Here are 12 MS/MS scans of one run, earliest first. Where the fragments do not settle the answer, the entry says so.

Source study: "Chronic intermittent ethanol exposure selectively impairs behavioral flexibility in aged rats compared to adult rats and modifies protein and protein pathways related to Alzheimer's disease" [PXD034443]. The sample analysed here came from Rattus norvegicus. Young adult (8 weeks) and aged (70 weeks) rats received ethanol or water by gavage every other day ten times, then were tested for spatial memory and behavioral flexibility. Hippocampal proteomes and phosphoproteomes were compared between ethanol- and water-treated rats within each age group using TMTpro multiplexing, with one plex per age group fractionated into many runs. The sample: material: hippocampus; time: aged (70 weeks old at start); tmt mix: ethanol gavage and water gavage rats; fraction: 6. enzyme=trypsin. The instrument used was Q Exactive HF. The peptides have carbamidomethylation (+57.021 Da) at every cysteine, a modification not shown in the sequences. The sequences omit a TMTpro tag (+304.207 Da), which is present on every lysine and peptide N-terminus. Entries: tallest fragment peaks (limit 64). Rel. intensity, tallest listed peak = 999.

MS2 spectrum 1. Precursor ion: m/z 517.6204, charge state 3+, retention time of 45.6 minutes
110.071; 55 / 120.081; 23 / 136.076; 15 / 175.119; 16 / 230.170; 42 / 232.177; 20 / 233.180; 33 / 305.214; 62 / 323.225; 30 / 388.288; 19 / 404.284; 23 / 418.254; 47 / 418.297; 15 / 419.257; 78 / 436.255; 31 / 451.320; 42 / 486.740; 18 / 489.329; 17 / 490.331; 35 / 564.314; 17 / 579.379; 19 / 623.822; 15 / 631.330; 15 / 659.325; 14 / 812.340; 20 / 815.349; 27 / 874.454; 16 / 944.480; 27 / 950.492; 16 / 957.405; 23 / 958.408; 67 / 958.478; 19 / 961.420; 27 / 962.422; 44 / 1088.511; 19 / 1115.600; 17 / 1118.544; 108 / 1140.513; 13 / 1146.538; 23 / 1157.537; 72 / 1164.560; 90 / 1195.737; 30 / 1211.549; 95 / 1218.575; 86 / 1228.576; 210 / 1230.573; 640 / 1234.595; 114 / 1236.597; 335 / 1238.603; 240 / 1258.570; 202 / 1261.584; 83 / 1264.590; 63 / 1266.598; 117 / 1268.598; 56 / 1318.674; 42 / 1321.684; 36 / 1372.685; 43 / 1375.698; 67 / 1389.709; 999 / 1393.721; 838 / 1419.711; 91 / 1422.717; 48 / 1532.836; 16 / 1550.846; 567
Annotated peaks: 451.32: y1 +K, 579.38: y3 +GA, 874.45: y6 +SGE[Cation:Na], 1115.60: y8 +QL, 436.26: b1 +M, 564.31: b2 +Q, 1550.85: precursor, 305.21: tag ion
Peptide: MQLSGEGAK with a sodium ion in place of a proton (+21.982 Da); the site is not settled - possible, 40%

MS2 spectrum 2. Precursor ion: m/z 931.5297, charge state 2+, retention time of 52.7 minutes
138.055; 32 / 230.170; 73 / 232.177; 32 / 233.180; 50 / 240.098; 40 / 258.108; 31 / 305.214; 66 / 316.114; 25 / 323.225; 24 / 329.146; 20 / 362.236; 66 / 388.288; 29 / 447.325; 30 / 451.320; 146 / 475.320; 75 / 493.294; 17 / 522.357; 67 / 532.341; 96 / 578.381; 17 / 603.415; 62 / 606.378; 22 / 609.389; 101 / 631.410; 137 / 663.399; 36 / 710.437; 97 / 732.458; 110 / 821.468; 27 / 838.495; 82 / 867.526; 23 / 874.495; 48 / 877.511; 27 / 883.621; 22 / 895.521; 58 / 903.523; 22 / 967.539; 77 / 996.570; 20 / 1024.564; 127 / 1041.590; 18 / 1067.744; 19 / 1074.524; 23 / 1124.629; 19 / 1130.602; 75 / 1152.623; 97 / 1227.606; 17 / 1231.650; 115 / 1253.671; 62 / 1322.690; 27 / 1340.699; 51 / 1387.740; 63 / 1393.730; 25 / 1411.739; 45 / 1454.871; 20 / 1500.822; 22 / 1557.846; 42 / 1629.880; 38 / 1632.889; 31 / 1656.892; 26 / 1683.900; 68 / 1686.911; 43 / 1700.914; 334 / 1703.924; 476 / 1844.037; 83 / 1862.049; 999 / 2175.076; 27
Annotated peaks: 451.32: y1 +K, 522.36: y2 +A, 609.39: y3 +S, 710.44: y4 +T, 838.50: y5 +Q, 967.54: y6 +E, 1130.60: y7 +Y, 1231.65: y8 +T, 1387.74: y10 +GV, 1500.82: y11 +L, 362.24: b1 +G, 475.32: b2 +L, 532.34: b3 +G, 631.41: b4 +V, 732.46: b5 +T, 895.52: b6 +Y, 1024.56: b7 +E, 1152.62: b8 +Q, 1253.67: b9 +T, 1340.70: b10 +S, 1411.74: b11 +A, 821.47: y5-17, 877.51: b6-18, 1322.69: b10-18, 1393.73: b11-18, 447.33: a2, 603.42: a4, 867.53: a6, 996.57: a7, 1124.63: a8, 1862.05: precursor, 305.21: tag ion
Peptide: GLGVTYEQTSAK - confident, 99%
Modifications: only the fixed ones; Formula: C70[13C]14H138N16[15N]4O26; Cleavage: one end was not made by the enzyme

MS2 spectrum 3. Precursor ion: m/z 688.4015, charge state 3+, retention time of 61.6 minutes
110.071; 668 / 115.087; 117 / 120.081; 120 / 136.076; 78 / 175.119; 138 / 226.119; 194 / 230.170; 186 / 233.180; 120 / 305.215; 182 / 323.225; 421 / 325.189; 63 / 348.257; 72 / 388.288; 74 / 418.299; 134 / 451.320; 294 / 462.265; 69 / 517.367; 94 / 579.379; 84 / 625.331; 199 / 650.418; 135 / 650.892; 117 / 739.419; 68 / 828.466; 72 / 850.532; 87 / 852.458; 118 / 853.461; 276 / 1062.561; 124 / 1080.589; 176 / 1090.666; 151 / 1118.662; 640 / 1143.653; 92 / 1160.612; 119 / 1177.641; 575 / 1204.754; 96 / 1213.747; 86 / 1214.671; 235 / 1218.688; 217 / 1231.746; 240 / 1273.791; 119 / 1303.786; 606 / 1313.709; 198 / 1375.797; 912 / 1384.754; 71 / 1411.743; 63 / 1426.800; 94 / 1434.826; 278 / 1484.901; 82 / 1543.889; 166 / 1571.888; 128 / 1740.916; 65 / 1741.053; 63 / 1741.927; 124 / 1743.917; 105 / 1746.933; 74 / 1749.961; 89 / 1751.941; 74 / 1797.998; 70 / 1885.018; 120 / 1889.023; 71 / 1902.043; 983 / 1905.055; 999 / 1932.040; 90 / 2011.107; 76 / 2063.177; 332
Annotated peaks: 451.32: y1 +K, 1218.69: y7, 1313.71: b9, 1426.80: b10 +L, 828.47: b5-17, 2063.18: precursor, 305.22: tag ion
Peptide: NAAQRPLEELWK - possible, 40%

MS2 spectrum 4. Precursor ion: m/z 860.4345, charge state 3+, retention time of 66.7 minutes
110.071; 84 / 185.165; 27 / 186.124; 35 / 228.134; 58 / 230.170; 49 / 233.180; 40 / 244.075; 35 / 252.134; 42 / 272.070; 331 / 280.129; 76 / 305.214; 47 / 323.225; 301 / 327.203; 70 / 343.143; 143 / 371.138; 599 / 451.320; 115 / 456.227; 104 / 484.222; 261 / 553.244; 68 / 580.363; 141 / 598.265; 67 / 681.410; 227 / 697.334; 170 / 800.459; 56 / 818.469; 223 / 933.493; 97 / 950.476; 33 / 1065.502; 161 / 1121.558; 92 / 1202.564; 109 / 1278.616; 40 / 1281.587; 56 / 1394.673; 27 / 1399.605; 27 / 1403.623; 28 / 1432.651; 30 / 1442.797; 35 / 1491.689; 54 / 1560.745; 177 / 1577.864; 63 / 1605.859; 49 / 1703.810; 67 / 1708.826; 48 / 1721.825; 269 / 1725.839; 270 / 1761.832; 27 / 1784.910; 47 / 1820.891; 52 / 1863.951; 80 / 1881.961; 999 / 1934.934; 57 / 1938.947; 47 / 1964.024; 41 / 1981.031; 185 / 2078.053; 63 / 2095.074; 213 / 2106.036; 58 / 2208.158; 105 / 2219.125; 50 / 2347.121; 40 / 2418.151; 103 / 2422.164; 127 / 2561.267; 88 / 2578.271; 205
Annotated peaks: 451.32: y1 +K, 580.36: y2 +E, 681.41: y3 +T, 818.47: y4 +H, 933.49: y5 +D, 1121.56: y7 +GM, 1281.59: y8 +C, 1394.67: y9 +L, 1761.83: b13, 800.46: y4-18, 1560.75: y11-18, 1065.50: y16-17(2+), 110.07: H immonium, 305.21: tag ion
Peptide: QCVIN[Ammonia-loss]VPSLCGMDHTEK - possible, 50%; or Q[Ammonia-loss]CVINVPSLCGMDHTEK - unlikely, 25%
The doubt is over which residue is modified.

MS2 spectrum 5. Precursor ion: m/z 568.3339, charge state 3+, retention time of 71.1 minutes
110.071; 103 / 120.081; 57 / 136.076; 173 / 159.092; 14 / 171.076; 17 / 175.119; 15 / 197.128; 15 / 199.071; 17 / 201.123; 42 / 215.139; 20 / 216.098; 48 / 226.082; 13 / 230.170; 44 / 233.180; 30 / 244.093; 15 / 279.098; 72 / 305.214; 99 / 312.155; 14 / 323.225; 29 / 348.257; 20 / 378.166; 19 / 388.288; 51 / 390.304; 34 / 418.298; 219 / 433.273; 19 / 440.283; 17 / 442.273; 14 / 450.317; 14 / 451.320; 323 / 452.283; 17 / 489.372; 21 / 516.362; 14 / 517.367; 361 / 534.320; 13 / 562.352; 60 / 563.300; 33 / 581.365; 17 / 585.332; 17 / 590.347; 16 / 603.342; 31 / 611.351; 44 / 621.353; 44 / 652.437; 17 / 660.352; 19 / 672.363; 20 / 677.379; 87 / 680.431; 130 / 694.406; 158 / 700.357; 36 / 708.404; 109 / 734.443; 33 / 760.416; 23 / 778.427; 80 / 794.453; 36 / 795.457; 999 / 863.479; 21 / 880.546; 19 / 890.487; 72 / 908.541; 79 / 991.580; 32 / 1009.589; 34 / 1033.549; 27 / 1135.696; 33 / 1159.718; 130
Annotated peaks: 451.32: y1 +K, 694.41: y3 +NE, 418.30: b1 +L, 517.37: b2 +V, 680.43: b3 +Y, 795.46: b4 +D, 908.54: b5 +I, 1009.59: b6 +T, 562.35: y2-18, 677.38: y3-17, 778.43: y4-17, 991.58: b6-18, 390.30: a1, 489.37: a2, 652.44: a3, 880.55: a5, 197.13: IT-18 internal, 215.14: IT internal, 216.10: TN internal, 226.08: NE-18 internal, 244.09: NE internal, 279.10: YD internal, 378.17: VYD internal, 136.08: Y immonium, 305.21: tag ion
Peptide: LVYDITNEK - confident, 99%
Modifications: only the fixed ones; Formula: C65[13C]14H129N13[15N]4O23; Cleavage: one end was not made by the enzyme

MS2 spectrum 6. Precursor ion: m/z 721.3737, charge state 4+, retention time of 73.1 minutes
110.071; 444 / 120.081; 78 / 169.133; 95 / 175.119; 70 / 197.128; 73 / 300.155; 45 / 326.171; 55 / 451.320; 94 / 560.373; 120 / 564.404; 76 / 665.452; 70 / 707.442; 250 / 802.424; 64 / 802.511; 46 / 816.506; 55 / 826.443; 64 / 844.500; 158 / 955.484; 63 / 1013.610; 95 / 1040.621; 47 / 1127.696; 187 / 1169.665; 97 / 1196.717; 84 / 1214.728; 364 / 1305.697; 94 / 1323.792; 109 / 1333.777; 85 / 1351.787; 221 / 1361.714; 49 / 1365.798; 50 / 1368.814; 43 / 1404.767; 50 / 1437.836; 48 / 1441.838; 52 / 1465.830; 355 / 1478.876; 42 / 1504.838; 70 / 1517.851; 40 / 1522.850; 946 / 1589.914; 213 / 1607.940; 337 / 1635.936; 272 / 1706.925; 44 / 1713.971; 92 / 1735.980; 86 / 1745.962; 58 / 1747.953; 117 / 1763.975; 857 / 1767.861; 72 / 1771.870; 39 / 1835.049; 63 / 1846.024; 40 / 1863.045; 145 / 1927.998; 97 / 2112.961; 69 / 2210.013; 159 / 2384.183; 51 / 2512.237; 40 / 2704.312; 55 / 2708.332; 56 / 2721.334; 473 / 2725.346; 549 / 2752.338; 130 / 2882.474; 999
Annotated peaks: 175.12: y1 +R, 826.44: y7, 955.48: y8 +E, 2112.96: y20, 2210.01: y21 +P, 1928.00: b16, 2384.18: b20, 2512.24: b21 +Q, 2882.47: precursor, 120.08: F immonium
Peptide: VLRPPGGGSNFSLGFDEPTEQPVR with a sodium ion in place of a proton (+21.982 Da); the site is not settled - unlikely, 35%

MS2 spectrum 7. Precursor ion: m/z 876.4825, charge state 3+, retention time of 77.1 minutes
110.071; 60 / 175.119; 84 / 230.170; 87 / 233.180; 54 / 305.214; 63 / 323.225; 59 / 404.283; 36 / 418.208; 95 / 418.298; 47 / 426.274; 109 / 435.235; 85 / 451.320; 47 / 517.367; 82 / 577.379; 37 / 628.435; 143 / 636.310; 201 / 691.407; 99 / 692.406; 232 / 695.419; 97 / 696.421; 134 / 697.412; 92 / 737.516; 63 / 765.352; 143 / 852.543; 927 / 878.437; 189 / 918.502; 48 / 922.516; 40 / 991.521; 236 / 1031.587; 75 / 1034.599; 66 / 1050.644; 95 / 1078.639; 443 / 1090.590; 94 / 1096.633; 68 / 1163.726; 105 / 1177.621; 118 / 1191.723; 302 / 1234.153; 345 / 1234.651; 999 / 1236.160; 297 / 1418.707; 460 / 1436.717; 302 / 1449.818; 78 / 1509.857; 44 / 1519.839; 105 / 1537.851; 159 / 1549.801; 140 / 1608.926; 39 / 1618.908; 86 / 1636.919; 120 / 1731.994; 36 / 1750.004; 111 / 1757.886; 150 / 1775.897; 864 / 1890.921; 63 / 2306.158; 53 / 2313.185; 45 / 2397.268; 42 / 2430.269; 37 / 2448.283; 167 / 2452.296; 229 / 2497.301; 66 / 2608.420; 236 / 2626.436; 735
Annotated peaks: 175.12: y1 +R, 435.24: y3 +PY, 636.31: y5 +SN, 765.35: y6 +E, 878.44: y7 +L, 991.52: y8 +L, 1090.59: y9 +V, 1177.62: y10 +S, 1234.65: y11 +G, 1436.72: y12 +W[Oxidation], 1549.80: y13 +L, 1775.90: y15 +PE, 1890.92: y16 +D, 737.52: b1 +K, 852.54: b2 +D, 1078.64: b4 +PE, 1191.72: b5 +L, 1537.85: b8 +W[Oxidation]GS, 1636.92: b9 +V, 1750.00: b10 +L, 418.21: y3-17, 1418.71: y12-18, 1757.89: y15-18, 1519.84: b8-18, 1618.91: b9-18, 1731.99: b10-18, 1050.64: a4, 1163.73: a5, 1509.86: a8, 1608.93: a9, 305.21: tag ion
Peptide: KDPELW[Oxidation]GSVLLESNPYR - probable, 90%
Modifications: oxidation on W6; Formula: C107[13C]14H189N25[15N]4O35

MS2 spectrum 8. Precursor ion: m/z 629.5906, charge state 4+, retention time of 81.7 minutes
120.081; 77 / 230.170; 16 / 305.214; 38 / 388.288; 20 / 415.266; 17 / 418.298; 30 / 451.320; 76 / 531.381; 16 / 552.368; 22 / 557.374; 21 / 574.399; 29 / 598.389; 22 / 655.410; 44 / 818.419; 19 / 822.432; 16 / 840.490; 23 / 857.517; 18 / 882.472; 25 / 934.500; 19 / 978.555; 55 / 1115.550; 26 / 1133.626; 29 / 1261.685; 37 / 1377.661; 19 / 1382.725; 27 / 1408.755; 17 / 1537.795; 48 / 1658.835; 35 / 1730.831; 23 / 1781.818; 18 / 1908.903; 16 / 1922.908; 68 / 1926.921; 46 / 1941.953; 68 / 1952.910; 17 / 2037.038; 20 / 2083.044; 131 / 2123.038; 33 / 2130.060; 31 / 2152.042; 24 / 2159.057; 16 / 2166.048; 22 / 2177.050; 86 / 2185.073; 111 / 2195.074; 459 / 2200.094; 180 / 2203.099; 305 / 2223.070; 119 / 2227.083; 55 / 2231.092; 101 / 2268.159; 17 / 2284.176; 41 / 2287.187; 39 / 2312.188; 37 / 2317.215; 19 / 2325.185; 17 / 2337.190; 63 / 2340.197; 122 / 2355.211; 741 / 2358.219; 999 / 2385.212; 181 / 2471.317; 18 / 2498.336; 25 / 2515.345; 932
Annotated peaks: no assignments
Peptide: no confident match

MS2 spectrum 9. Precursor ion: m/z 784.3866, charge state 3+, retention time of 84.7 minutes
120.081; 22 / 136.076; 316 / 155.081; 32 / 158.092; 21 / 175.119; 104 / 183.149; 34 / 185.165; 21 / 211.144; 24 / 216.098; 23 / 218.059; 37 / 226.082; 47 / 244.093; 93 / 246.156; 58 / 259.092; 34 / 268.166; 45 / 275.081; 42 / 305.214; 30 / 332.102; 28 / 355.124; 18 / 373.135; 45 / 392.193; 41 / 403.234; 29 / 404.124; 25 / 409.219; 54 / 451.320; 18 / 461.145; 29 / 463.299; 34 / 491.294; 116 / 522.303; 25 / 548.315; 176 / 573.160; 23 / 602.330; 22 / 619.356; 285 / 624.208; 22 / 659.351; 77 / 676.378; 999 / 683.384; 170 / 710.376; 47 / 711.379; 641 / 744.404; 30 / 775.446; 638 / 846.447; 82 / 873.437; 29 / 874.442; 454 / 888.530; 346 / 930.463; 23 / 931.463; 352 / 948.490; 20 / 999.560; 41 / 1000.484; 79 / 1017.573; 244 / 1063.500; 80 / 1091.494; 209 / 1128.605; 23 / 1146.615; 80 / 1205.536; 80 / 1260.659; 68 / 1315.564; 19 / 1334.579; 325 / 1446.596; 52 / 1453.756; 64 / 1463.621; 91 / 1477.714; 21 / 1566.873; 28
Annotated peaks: 175.12: y1 +R, 246.16: y2 +A, 409.22: y3 +Y, 522.30: y4 +L, 619.36: y5 +P, 676.38: y6 +G, 775.45: y7 +V, 888.53: y8 +L, 1017.57: y9 +E, 1146.62: y10 +E, 1260.66: y11 +N, 1477.71: y13 +GC, 491.29: b1 +W, 548.32: b2 +G, 711.38: b3 +Y, 874.44: b4 +Y, 931.46: b5 +G, 1091.49: b6 +C, 1205.54: b7 +N, 1334.58: b8 +E, 1463.62: b9 +E, 158.09: y1-17, 392.19: y3-17, 602.33: y5-17, 659.35: y6-17, 999.56: y9-18, 1128.61: y10-18, 1446.60: b9-17, 463.30: a1, 683.38: a3, 846.45: a4, 1063.50: a6, 155.08: GP internal, 183.15: PL-28 internal, 211.14: PL internal, 216.10: NE-28 internal, 218.06: GC internal, 226.08: NE-18 internal, 244.09: NE internal, 259.09: EE internal, 268.17: GPL internal, 275.08: CN internal, 332.10: GCN internal, 355.12: NEE-18 internal, 373.14: NEE internal, 404.12: CNE internal, 461.15: GCNE internal, 136.08: Y immonium, 305.21: tag ion
Peptide: WGYYGCNEELVGPLYAR - confident, 99%
Modifications: only the fixed ones; Formula: C102[13C]7H156N24[15N]2O30S; Cleavage: one end was not made by the enzyme

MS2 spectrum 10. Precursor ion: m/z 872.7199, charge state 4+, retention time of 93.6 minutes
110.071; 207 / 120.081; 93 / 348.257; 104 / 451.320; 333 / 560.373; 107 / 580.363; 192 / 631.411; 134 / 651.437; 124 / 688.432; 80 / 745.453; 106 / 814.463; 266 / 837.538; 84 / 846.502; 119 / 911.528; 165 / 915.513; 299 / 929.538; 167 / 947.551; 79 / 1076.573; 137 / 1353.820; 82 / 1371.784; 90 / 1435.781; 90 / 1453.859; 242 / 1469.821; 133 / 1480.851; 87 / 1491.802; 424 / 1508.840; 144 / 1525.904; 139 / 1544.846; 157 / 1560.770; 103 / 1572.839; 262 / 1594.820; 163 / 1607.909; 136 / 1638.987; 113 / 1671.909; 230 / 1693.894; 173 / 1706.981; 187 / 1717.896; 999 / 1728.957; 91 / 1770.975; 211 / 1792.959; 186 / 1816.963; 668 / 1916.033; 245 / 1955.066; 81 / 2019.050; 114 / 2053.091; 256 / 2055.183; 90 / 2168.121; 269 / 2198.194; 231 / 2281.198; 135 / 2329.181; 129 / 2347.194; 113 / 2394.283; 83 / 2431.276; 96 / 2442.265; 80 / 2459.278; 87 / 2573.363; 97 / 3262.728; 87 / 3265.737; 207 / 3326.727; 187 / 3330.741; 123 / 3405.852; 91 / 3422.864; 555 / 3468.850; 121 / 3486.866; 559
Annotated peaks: 451.32: y1 +K, 580.36: y2 +E, 814.46: y4 +SF, 915.51: y5 +T, 1469.82: y11, 1717.90: y13 +PE[Cation:Na], 1816.96: y14 +V, 1916.03: y15 +V, 2053.09: y16 +H, 2168.12: y17 +D, 2281.20: y18 +I, 2394.28: y19 +I, 560.37: b3 +AAL, 631.41: b4 +A, 688.43: b5 +G, 745.45: b6 +G, 846.50: b7 +T, 947.55: b8 +T, 1435.78: b12, 1572.84: b13 +H, 1671.91: b14 +V, 1770.98: b15 +V, 2019.05: b17 +PE[Cation:Na], 2347.19: b21, 2573.36: b23 +LL, 929.54: b8-18, 1076.57: b9-18, 1371.78: b12-64, 1508.84: b13-64, 1607.91: b14-64, 1706.98: b15-64, 1955.07: b17-64, 2329.18: b21-18, 2442.27: b22-18, 348.26: a1, 1544.85: a13, 110.07: H immonium, 120.08: F immonium
Peptide: AALAGGTTM[Oxidation]IIDHVVPEPGSSLLTSFEK with a sodium ion in place of a proton (+21.982 Da); the site is not settled - probable, 90%

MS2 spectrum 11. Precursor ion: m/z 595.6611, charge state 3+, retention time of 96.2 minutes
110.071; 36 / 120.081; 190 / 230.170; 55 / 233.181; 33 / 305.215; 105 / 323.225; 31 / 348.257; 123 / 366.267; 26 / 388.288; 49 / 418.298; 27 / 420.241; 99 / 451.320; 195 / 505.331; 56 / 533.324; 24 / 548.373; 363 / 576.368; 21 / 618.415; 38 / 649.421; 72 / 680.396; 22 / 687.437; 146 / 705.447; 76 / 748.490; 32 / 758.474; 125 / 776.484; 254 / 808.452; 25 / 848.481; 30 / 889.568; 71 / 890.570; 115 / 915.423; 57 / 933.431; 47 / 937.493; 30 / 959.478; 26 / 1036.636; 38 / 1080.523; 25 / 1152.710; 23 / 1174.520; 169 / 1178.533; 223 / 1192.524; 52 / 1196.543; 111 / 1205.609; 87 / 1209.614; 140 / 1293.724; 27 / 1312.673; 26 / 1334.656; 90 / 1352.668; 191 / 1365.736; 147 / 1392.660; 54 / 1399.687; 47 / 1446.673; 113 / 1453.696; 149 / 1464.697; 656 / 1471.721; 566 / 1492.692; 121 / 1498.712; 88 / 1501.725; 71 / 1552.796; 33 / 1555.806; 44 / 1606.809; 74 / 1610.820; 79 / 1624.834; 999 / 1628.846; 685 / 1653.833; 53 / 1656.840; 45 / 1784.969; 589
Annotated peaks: 451.32: y1 +K, 848.48: y4 +IFD[Cation:Na], 1365.74: y8, 420.24: b1 +D, 533.32: b2 +I, 680.40: b3 +F, 808.45: b4 +Q, 937.49: b5 +E, 1334.66: b8 +IFD[Cation:Na], 505.33: a2, 1784.97: precursor, 120.08: F immonium, 305.22: tag ion
Peptide: DIFQEIFDK and a sodium ion in place of a proton (+21.982 Da), position not fixed by the fragments - possible, 40%

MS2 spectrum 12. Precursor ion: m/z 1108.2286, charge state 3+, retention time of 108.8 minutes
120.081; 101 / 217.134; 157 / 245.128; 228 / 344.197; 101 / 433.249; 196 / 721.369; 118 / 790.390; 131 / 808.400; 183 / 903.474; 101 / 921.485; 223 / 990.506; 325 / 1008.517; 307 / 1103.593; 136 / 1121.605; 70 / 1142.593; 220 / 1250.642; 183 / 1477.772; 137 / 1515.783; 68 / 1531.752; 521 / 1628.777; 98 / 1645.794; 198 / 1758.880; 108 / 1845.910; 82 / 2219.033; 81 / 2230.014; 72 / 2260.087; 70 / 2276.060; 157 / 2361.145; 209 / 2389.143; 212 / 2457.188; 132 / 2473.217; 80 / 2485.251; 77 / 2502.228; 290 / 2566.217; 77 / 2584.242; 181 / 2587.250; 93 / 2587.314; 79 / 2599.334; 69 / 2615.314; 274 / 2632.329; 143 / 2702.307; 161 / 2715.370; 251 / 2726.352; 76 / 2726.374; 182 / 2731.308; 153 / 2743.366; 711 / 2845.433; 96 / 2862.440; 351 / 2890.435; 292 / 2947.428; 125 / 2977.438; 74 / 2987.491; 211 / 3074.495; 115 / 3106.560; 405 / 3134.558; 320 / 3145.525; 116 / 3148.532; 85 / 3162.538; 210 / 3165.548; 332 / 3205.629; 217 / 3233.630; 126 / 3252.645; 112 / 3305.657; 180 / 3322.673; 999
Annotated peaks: 433.25: y4, 1531.75: y13, 1645.79: y14 +N, 1758.88: y15 +L, 1845.91: y16 +S, 721.37: b4, 808.40: b5 +S, 921.49: b6 +L, 1008.52: b7 +S, 1121.61: b8 +L, 1250.64: b9 +E, 1477.77: b11 +NL, 2219.03: b17, 2276.06: b18 +G, 2389.14: b19 +L, 2502.23: b20 +L, 2615.31: b21 +L, 2743.37: b22 +Q, 2890.44: b23 +F, 2987.49: b24 +P, 3134.56: b25 +F, 3233.63: b26 +V, 1628.78: y14-17, 790.39: b5-18, 903.47: b6-18, 990.51: b7-18, 1103.59: b8-18, 2726.35: b22-17, 2361.15: a19, 2587.31: a21, 2715.37: a22, 2862.44: a23, 3106.56: a25, 3205.63: a26, 3322.67: precursor, 217.13: FP-28 internal, 245.13: FP internal, 344.20: PFV internal, 120.08: F immonium
Peptide: EEGTSLSLENLSLNPYEGLLLQFPFVA plus a calcium ion in place of two protons (+37.947 Da), site not determined - probable, 90%